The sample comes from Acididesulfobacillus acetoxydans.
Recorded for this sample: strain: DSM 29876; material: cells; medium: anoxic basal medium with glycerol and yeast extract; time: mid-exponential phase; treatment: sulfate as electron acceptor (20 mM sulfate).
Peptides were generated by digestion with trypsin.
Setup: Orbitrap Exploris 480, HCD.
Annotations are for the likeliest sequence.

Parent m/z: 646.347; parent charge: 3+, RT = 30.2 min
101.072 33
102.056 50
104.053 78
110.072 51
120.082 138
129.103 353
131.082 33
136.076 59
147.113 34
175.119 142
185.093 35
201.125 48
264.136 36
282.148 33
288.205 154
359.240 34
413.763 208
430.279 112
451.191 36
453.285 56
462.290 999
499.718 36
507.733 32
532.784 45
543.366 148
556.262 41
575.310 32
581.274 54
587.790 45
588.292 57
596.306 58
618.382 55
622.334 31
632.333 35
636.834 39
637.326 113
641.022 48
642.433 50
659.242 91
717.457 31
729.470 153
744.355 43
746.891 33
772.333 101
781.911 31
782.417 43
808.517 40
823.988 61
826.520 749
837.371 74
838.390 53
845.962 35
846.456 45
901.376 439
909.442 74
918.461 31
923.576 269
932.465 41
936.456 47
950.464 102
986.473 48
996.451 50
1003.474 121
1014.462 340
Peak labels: {"102.056": "immonium E", "104.053": "immonium M", "110.072": "immonium H", "131.082": "a(2)", "175.119": "y(1)", "185.093": "PS internal", "264.136": "PPS-H2O internal", "282.148": "PPS internal", "359.240": "y(3)", "413.763": "y(8) 2+", "430.279": "y(4)", "451.191": "b(8) 2+", "453.285": "y(9)-H2O 2+", "462.290": "y(9) 2+", "507.733": "b(9) 2+", "543.366": "y(5)", "556.262": "b(10) 2+", "642.433": "y(6)", "659.242": "b(6)", "729.470": "y(7)", "772.333": "b(7)", "808.517": "y(8)-H2O", "826.520": "y(8)", "846.456": "y(15) 2+", "901.376": "b(8)", "923.576": "y(9)", "950.464": "b(9)-CH4SO", "996.451": "b(9)-H2O", "1014.462": "b(9)"}
Call: SASM[Oxidation]HELELPPSVLAIAR 0.99
Theoretical neutral mass: 1936.0088 Da
Source protein: D-3-phosphoglycerate dehydrogenase (DEACI_0272, A0A8S0XAA9)
Neutral mass: 1936.019 Da